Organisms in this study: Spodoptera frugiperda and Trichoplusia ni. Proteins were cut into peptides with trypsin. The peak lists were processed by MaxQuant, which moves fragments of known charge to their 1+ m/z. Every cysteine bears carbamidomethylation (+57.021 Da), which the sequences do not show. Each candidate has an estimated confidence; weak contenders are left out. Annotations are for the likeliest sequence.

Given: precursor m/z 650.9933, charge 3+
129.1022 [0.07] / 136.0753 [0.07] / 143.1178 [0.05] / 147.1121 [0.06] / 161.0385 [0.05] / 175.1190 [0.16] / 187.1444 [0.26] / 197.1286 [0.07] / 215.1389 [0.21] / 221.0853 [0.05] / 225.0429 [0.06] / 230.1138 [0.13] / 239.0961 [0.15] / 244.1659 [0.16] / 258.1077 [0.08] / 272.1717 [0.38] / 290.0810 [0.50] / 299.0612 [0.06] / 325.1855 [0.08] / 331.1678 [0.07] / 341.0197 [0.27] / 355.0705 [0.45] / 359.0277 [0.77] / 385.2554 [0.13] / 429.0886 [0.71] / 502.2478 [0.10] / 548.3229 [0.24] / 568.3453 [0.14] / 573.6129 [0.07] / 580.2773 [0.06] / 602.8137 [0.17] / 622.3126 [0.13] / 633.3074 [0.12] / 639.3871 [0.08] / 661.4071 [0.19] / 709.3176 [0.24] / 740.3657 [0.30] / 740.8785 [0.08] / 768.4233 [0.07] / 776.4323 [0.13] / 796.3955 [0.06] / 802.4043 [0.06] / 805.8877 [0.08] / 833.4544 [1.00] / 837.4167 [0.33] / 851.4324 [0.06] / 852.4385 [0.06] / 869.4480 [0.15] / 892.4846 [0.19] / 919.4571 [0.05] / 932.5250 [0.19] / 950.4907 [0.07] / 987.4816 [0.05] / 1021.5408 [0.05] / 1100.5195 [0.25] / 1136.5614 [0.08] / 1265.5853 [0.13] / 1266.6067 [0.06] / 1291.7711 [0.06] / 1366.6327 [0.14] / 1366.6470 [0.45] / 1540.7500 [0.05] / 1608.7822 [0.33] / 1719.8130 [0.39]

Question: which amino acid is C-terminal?
That is arginine (R).

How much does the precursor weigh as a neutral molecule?
The expression (m/z − 1.00728) × 3 evaluates to 1949.958 Da.

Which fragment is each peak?
y11 1366.6470
y14-17 1719.8130
y6 837.4167
y13 1608.7822
y12^2 740.3657
a2 187.1444
y5 709.3176
b2 215.1389
y1 175.1190
y10 1265.5853
y10^2 633.3074
y9 1136.5614
b3-18 325.1855
y7 950.4907
b2-18 197.1286
y4 580.2773
y8 1021.5408
y15^2 919.4571

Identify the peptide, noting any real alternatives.
LTQEITEDALKEEFER (prob. 99%)

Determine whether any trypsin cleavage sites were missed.
1 skipped, after K11.

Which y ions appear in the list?
y1, y4, y5, y6, y7, y8, y9, y10, y11, y12, y13 and y15.

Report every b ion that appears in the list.
b2.